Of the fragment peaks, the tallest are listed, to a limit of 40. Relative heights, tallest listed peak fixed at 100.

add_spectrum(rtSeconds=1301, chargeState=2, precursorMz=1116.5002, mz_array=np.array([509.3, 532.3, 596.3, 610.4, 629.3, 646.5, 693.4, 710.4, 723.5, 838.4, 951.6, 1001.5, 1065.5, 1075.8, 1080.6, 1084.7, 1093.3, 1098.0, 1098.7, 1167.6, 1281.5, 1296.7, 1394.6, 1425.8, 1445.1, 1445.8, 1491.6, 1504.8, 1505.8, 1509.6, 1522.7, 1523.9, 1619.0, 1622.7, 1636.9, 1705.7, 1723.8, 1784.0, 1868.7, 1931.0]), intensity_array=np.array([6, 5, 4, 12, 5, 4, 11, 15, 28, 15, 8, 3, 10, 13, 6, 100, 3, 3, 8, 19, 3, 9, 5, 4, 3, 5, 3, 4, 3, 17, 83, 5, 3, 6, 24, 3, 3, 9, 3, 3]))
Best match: P[+15.9949]GMFFNPEESELDLTYGNR (0.55) / PGM[+15.9949]FFNPEESELDLTYGNR (0.40)
The fragments leave the site open.
Neutral mass: 2230.986 Da
Assigned peaks, taking the likeliest candidate: 509.3 is y4, 610.4 is y5, 723.5 is y6, 838.4 is y7, 951.6 is y8, 1080.6 is y9, 1167.6 is y10, 1296.7 is y11, 1425.8 is y12, 1522.7 is y13, 1636.9 is y14, 1784.0 is y15, 1931.0 is y16, 596.3 is b5, 710.4 is b6, 1065.5 is b9, 1281.5 is b11, 1394.6 is b12, 1509.6 is b13, 1622.7 is b14, 1723.8 is b15, 1504.8 is y13-H2O, 1619.0 is y14-H2O, 693.4 is b6-NH3, 1491.6 is b13-H2O, 1705.7 is b15-H2O, 1868.7 is b16-H2O, 1523.9 is y13 iso1

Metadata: Species sampled: Homo sapiens. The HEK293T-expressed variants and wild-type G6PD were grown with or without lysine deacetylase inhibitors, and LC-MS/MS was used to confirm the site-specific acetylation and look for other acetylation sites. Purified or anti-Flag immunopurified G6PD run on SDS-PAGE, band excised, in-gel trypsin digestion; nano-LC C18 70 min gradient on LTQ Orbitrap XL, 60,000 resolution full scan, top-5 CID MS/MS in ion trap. Recorded for this sample: strain: HEK293T; material: Flag-immunopurified G6PD from cells; genotype: G6PD site-specific acetyl-lysine K432; extract: in-gel trypsin digest of G6PD band. Digestion protease: trypsin. Peptides were fragmented with CID. Fragments were measured at unit resolution, so match them within 0.5 m/z.